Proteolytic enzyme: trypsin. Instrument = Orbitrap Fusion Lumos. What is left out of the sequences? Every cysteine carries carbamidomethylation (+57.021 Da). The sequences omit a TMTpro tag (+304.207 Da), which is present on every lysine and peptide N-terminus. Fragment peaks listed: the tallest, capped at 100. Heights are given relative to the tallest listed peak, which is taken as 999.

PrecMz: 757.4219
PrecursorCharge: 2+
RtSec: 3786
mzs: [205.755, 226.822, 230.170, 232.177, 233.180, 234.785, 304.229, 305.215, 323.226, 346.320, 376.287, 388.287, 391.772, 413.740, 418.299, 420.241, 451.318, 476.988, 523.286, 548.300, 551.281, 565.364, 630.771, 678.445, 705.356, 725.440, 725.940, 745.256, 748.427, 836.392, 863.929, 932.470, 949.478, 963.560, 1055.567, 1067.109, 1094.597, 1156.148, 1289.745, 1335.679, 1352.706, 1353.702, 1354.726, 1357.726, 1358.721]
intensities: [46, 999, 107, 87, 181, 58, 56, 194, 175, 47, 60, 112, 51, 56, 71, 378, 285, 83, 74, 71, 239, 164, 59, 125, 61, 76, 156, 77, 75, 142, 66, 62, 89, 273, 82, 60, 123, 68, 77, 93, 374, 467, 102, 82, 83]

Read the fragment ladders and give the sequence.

In neutral form, the 2+ precursor at m/z 757.4219 has a mass of 1512.829 Da.

y-ion series, C-terminus onward, starting at 19.018 (water plus a proton):
y1 451.318: +432.300 = K(+304.21)
y2 565.364: +114.046 = N
y3 678.445: +113.081 = L/I
y(n) 963.560: +285.115 = an unresolved gap
y(n) 1094.597: +131.037 = M
Last y ion to MH+: 419.24 = D with the terminal +304.21

b ladder, read from the N-terminal end, beginning with a proton (1.007):
b1 420.241: +419.234 = D with the terminal +304.21
b2 551.281: +131.040 = M
b4 705.356: +154.075 = possibly G + P
b5 836.392: +131.036 = M
b6 949.478: +113.086 = L/I
From the final b ion to the full peptide (MH+, water subtracted): 546.35 = possibly K(+304.21) + N

These singly charged ions give only part of the sequence: DM<154.075>MLNK. Mass does not tell L from I, so L stands for either.

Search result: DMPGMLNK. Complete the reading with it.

154.075 = PG (calculated 154.074)
Whole peptide: calculated 1512.829 Da, measured 1512.829.

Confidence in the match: very strong
Matched peaks: y1 (451.32); y2 (565.36); y3 (678.45); y6 (963.56); y7 (1094.60); b1 (420.24); b2 (551.28); b4 (705.36); b5 (836.39); b6 (949.48); a2 (523.29); whole tag (305.22)